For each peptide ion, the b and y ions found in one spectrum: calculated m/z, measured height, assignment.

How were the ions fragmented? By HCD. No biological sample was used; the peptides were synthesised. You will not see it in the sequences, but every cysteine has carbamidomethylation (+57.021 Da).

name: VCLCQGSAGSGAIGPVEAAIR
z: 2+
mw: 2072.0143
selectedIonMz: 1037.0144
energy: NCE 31
mass: [175.119,260.106,288.203,359.240,373.190,430.277,533.221,559.320,661.280,755.441,812.462,925.547,1053.605,1140.637,1197.659,1268.696,1355.728,1412.749,1540.808,1700.839]
h: [5103,5840,1533,914,3252,2747,726,2198,802,2340,10000,3960,4963,3008,7397,5317,3003,6387,2135,855]
ion: ["y1","b2","y2","y3","b3","y4","b4","y5","b5","y7","y8","y9","y11","y12","y13","y14","y15","y16","y17","y18"]

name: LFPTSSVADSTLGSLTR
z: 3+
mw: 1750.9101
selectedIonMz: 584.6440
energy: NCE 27
mass: [261.160,323.698,389.251,476.283,533.304,646.388,732.393,746.386,747.436,803.430,819.920,834.468,949.495,1020.532,1106.536,1206.632,1293.664]
h: [3127,436,532,1554,10000,3364,540,6851,653,302,335,825,1218,1989,342,336,455]
ion: ["b2","y6^2+","y3","y4","y5","y6","b7","y15^2+","y7","b8","y16^2+","y8","y9","y10","b11","y12","y13"]

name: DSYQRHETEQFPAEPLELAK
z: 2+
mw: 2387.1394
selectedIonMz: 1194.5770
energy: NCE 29
mass: [147.113,218.150,331.234,460.277,637.773,650.289,670.413,711.308,759.834,787.348,795.353,799.456,859.874,870.493,908.400,916.391,947.987,964.942,967.546,1012.016,1029.464,1086.006,1093.547,1114.614,1121.524,1137.063,1146.481,1242.673,1274.540,1421.608]
h: [600,764,2136,1786,535,952,10000,1071,410,643,1167,770,6440,533,1620,1523,418,2172,5571,302,6777,5034,390,845,4492,4497,1334,346,1515,2754]
ion: ["y1","y2","y3","y4","b10^2+","b5","y6","b11^2+","b12^2+","b6","b13^2+","y7","b14^2+","y8","b15^2+","b7","y16^2+","b16^2+","y9","y17^2+","b17^2+","b18^2+","y18^2+","y10","b19^2+","y19^2+","b9","y11","b10","b11"]

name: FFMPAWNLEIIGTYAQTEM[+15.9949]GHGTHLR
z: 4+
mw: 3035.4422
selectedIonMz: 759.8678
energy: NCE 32
mass: [175.119,288.203,295.144,583.331,677.320,677.330,720.390,758.852,777.411,780.354,809.376,837.886,894.428,950.970,1007.481,1136.523,1154.537,1249.607,1353.633]
h: [6304,6558,9775,6191,5122,5122,3259,3657,6445,2119,2488,10000,6006,2778,2925,4316,3413,2389,2249]
ion: ["y1","y2","b2","y5","y12^2+","y18^3+","y6","y13^2+","y7","b6","y14^2+","y15^2+","y16^2+","y17^2+","b8","b9","y10","b10","y12"]

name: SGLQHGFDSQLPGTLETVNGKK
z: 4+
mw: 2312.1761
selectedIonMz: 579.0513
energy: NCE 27
mass: [145.061,147.113,216.134,258.145,323.698,381.884,419.578,421.693,444.761,446.272,465.209,495.285,523.262,523.796,529.239,572.322,578.640,585.781,628.864,646.388,662.818,727.352,736.409,742.722,775.431,842.379,888.515,929.411,989.563,1046.584,1057.470,1143.637,1170.554]
h: [210,465,161,119,233,1418,211,407,139,258,476,226,292,429,1167,10000,1884,413,1443,529,165,215,270,246,883,466,478,390,143,297,1317,643,461]
ion: ["b2","y1","y6^3+","b3","y6^2+","y11^3+","y12^3+","b8^2+","y8^2+","y4","b9^2+","y9^2+","b5","y10^2+","b10^2+","y11^2+","y16^3+","b11^2+","y12^2+","y6","b13^2+","b7","y14^2+","y21^3+","y7","b8","y8","b9","y9","y10","b10","y11","b11"]

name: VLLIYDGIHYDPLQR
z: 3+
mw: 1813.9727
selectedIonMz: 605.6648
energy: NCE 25
mass: [175.119,213.160,303.178,326.244,439.328,464.735,513.314,521.277,549.788,602.391,607.302,628.341,688.833,745.375,791.405,801.917,858.459,928.464,1041.548,1098.569,1213.596,1376.659]
h: [103,2957,10,1055,176,324,1204,25,645,25,566,208,4617,4607,341,10000,936,419,21,91,47,52]
ion: ["y1","b2","y2","b3","b4","y7^2+","y4","y8^2+","y9^2+","b5","y10^2+","y5","y11^2+","y12^2+","y6","y13^2+","y14^2+","y7","y8","y9","y10","y11"]

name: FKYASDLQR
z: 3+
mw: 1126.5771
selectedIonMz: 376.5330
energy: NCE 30
mass: [175.119,208.634,276.171,299.155,303.178,416.262,439.234,490.762,510.271,531.289,597.303,618.321,689.358,712.330,852.421]
h: [5615,641,2002,171,10000,7344,1779,1553,612,4568,250,1846,1393,990,916]
ion: ["y1","y3^2+","b2","b5^2+","y2","y3","b3","y8^2+","b4","y4","b5","y5","y6","b6","y7"]

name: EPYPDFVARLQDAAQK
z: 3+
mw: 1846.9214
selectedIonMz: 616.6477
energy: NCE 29
mass: [147.113,227.103,275.171,346.208,417.246,465.262,500.780,532.273,550.315,623.849,660.331,681.362,729.889,773.415,811.420,851.415,1000.553]
h: [1384,301,380,278,1698,339,1847,344,1853,3071,260,3271,10000,333,2257,137,133]
ion: ["y1","b2","y2","y3","y4","y8^2+","y9^2+","y5","y10^2+","y11^2+","y6","y12^2+","y13^2+","y7","y14^2+","b15^2+","y9"]